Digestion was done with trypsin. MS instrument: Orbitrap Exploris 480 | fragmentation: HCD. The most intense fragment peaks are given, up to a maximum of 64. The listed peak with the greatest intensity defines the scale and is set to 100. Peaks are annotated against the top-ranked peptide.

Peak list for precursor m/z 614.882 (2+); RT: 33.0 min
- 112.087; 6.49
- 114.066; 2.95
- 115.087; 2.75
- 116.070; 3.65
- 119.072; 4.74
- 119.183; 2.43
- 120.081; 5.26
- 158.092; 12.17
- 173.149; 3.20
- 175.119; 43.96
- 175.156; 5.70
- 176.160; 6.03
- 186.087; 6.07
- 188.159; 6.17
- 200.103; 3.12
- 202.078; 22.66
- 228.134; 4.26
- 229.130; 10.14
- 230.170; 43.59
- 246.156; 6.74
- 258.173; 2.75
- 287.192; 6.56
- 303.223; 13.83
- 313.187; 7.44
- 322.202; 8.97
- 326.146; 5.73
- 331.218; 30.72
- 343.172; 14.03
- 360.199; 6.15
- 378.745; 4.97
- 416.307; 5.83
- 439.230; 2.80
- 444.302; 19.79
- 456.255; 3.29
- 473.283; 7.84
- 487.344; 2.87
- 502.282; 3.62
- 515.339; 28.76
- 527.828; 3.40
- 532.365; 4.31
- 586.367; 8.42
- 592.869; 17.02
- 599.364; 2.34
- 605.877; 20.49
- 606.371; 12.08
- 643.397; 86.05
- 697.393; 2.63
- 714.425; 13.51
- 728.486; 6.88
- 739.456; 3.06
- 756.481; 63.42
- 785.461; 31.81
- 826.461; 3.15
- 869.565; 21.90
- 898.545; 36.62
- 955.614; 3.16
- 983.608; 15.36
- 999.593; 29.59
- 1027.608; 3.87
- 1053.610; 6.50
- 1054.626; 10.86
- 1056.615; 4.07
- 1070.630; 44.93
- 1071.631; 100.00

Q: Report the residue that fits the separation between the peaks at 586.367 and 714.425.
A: Subtraction gives 128.058, which matches the residue mass of glutamine (Q) (128.059).

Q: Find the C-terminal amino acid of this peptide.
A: It is arginine (R).

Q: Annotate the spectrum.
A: {"175.119": "y1", "246.156": "y2", "360.199": "y3", "473.283": "y4", "586.367": "y5", "714.425": "y6", "785.461": "y7", "898.545": "y8", "331.218": "b1", "444.302": "b2", "515.339": "b3", "643.397": "b4", "756.481": "b5", "869.565": "b6", "983.608": "b7", "158.092": "y1-17", "229.130": "y2-17", "343.172": "y3-17", "456.255": "y4-17", "697.393": "y6-17", "739.456": "b5-17", "303.223": "a1", "416.307": "a2", "487.344": "a3", "728.486": "a5", "955.614": "a7", "605.877": "precursor-18^2", "606.371": "precursor-17^2", "186.087": "internal NA", "200.103": "internal AQ", "228.134": "internal IN", "313.187": "internal LAQ", "112.087": "immonium R-17", "230.170": "cleaved tag"}

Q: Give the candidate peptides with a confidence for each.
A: (+229.16)-TLAQIINAR
Certainty: 0.99
Other candidates: none close

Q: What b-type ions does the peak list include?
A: b1, b2, b3, b4, b5, b6 and b7.

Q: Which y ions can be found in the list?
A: y1, y2, y3, y4, y5, y6, y7 and y8.

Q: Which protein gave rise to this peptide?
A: Cell division protein FtsA (ftsA, A0A411DSB3, Chryseobacterium indologenes), residues 291 to 299 (shared; other genes: 1).